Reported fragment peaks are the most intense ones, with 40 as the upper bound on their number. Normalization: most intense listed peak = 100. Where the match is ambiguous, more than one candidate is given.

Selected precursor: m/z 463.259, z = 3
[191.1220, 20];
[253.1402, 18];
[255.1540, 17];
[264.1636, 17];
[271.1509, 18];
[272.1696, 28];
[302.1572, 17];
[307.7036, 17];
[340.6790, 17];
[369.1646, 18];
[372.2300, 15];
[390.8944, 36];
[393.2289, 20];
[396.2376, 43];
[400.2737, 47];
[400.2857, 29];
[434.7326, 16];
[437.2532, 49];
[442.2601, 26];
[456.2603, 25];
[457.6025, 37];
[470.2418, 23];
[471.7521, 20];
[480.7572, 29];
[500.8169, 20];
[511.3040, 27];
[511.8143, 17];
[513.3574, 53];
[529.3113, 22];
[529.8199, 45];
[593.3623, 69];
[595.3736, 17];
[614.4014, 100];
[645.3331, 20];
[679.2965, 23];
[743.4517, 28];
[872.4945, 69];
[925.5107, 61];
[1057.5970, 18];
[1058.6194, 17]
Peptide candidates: {"SDKGKEETIKPR": "99%"}
Modified residues: none | Molecular formula: C58H102N18O21 | Matched intensity: 40% | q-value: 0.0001 | Observed mass: 1386.755 Da | Order not shown by the fragments: S1-D2, G4-K5, P11-R12
Assigned peaks: 272.1696 y2 +PR, 400.2737 y3 +K, 513.3574 y4 +I, 614.4014 y5 +T, 307.7036 y5++, 743.4517 y6 +E, 372.2300 y6++, 872.4945 y7 +E, 1057.5970 y9 +GK, 529.3113 y9++, 593.3623 y10++ +K, 645.3331 b6

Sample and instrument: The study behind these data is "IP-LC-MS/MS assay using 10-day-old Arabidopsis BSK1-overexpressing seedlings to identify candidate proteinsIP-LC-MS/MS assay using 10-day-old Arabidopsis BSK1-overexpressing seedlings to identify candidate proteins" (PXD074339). In terms of species, the sample is from Arabidopsis thaliana. The sample was digested using trypsin. The spectra come from timsTOF Pro, and fragmentation was by CID.